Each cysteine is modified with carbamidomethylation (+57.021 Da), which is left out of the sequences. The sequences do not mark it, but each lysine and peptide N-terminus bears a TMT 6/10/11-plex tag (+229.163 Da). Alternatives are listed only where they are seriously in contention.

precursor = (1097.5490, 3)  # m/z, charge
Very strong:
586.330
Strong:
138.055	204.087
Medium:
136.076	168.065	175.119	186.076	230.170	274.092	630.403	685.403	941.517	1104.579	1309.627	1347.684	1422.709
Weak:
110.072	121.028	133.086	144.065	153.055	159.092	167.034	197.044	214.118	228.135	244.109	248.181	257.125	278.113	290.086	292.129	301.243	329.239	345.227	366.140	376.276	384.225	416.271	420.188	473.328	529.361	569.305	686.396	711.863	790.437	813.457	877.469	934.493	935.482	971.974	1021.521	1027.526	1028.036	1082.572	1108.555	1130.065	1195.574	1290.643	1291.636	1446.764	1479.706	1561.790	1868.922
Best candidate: VSITCSGSSSNIGTYTVGWYQQVPGSGLR [0.98]
Chemical formula: C140[13C]4H225N38[15N]O47S; Monoisotopic mass: 3289.6240 Da; Matched intensity: 57%; Bond coverage: 22 of 28; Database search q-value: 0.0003; Organism: Bos taurus; Stretches of unproven order: G13-T16, P24-S26, G27-L28
Assigned peaks: 136.08 = immonium Y, 159.09 = immonium W, 175.12 = y1, 228.14 = int(NI), 230.17 = intact tag, 244.11 = int(GW), 257.13 = int(QQ), 292.13 = int(YQ), 301.24 = a1, 329.24 = b1, 345.23 = y3, 416.27 = b2, 420.19 = int(YQQ), 529.36 = b3, 569.31 = y6-NH3, 586.33 = y6, 630.40 = b4, 685.40 = y7, 790.44 = b5, 813.46 = y8, 877.47 = b6, 934.49 = b7, 941.52 = y9, 1021.52 = b8, 1104.58 = y10, 1108.56 = b9, 1195.57 = b10, 1290.64 = y11, 1291.64 = b11-H2O, 1309.63 = b11, 1347.68 = y12, 1422.71 = b12, 1446.76 = y13, 1868.92 = y17

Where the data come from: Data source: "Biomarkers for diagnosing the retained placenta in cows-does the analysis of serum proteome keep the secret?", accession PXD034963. The biological source of the sample is Bos taurus. The sample: material: serum; time: 12-24 h after calving; mixed groups: retained placenta and physiologic puerperium samples plus pooled internal standard. Protease for the digest: trypsin. MS/MS acquired on Q Exactive.